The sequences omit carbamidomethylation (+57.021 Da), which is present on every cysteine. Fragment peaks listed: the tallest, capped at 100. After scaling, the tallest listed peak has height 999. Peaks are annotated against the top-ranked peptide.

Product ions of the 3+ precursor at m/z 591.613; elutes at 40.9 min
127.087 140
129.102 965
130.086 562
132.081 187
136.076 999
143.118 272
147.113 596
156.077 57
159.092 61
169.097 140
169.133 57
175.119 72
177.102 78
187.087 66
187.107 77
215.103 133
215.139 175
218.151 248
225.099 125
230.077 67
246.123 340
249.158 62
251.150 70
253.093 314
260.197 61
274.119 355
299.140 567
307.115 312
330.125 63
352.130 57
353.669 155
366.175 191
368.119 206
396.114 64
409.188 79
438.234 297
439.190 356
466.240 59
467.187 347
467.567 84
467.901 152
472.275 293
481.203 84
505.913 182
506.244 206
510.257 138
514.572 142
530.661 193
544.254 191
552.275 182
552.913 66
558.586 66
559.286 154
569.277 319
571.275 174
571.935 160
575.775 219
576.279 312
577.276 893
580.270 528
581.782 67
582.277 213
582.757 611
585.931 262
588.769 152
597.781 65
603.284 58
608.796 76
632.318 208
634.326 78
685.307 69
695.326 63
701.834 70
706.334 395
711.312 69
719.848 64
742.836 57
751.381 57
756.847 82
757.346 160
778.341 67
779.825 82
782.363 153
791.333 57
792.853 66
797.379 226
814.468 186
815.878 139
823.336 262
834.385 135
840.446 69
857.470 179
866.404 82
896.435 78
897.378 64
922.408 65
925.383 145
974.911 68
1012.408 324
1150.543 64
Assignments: y1+ 147.11 | y2+ 218.15 | y4+ 438.23 | y5+ 569.28 | y6+ 706.33 | y6++ 353.67 | y7+ 834.39 | y9++ 510.26 | y10+ 1150.54 | y10++ 575.78 | y11++ 632.32 | y12+++ 467.57 | y13+++ 505.91 | y14++ 815.88 | y14+++ 544.25 | b13++ 778.34 | y1-H2O+ 129.10 | y1-NH3+ 130.09 | y7-NH3++ 409.19 | b8-NH3+ 922.41 | prec-NH3+++ 585.93 | MGY internal 352.13 | DHL internal 366.18 | DDH internal 368.12 | DDHL internal 481.20 | immonium Y 136.08 | y13+++ iso1 506.24 | y10++ iso1 576.28
Candidate: (carb)-VDDHLMGKQHMGYAK
How sure: 99%
Other possibilities: none in contention
Modifications: carbamylation on the N-terminus
Formula: C75H117N23O23S2
Monoisotopic mass: 1771.8134 Da
From protein: Luc7-like protein 3 (LUC7L3, O95232)
Protein's organism: Homo sapiens
Observed mass: 1771.817 Da
Stretches of unproven order: G7-K8, G12-Y13

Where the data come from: organism=Homo sapiens. Sample details: strain: LoVo. Proteins were subjected to digestion with trypsin. Peptides were fragmented with HCD.